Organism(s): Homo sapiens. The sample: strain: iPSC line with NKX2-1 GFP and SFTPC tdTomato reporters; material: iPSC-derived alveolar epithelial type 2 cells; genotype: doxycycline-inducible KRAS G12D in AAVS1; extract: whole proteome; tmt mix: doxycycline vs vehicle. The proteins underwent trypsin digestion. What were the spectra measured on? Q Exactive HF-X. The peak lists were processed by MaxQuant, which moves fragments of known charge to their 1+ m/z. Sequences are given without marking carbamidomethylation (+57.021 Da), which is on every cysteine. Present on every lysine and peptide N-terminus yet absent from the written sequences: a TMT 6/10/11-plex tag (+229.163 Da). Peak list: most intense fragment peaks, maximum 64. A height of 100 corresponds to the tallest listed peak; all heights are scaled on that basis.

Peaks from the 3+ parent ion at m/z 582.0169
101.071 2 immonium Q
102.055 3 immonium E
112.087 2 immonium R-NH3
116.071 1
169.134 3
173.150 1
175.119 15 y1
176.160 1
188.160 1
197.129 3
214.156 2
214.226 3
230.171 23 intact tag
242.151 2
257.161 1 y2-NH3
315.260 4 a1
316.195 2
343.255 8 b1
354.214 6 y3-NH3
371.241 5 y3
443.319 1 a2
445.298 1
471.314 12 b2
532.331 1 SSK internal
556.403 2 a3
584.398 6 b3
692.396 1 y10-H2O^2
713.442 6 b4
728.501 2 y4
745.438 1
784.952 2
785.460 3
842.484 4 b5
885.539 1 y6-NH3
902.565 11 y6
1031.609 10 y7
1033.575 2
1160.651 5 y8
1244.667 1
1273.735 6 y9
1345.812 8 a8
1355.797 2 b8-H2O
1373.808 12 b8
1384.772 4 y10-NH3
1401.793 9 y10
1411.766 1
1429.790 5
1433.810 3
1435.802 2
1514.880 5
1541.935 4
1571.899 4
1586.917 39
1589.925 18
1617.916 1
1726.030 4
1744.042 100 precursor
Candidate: LQIEESSKPVR (secure)
Calculated monoisotopic mass: 1743.0296 Da
Matched intensity: 70%
Bond coverage: 8 of 10
Protein match: General transcription factor IIF subunit 2 (GTF2F2, P13984)
Protein positions: 130-140
Taxon: Homo sapiens